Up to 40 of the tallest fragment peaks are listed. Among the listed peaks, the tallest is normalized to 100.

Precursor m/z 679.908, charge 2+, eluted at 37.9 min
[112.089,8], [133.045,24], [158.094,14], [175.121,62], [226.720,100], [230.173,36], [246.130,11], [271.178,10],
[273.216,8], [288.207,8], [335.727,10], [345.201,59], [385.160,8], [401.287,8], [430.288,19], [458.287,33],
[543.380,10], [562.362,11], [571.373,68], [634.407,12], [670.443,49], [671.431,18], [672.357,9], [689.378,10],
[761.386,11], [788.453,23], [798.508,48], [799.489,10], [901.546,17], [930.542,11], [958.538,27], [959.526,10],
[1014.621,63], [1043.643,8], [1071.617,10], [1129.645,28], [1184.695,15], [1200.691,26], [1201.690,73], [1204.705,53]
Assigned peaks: 112.089 = imm R-NH3, 133.045 = imm C(cam), 158.094 = y1-NH3, 175.121 = y1, 230.173 = tag ion, 271.178 = y2-NH3, 288.207 = y2, 345.201 = b1, 401.287 = y3, 430.288 = a2, 458.287 = b2, 543.380 = a3, 571.373 = b3, 670.443 = b4, 672.357 = y5-NH3, 689.378 = y5, 788.453 = y6, 798.508 = b5, 901.546 = y7, 930.542 = a6, 958.538 = b6, 959.526 = b6 isotope, 1014.621 = y8, 1071.617 = b7, 1184.695 = b8
ID: (tmt)-DLIVQC(cam)LLR (0.99)
Chemical formula: C57[13C]4H108N15[15N]O16S
Calculated mass: 1357.7954 Da
Intensity explained: 63%
Neutral mass: 1357.801 Da
Stretches of unproven order: none

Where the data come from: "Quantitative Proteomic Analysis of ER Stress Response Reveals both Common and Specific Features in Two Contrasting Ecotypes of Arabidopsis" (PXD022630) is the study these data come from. Source organism: Arabidopsis thaliana. Conditions of this sample: material: whole seedlings. Proteins were subjected to digestion with trypsin. The instrument in this experiment was Q Exactive; ions were fragmented by HCD.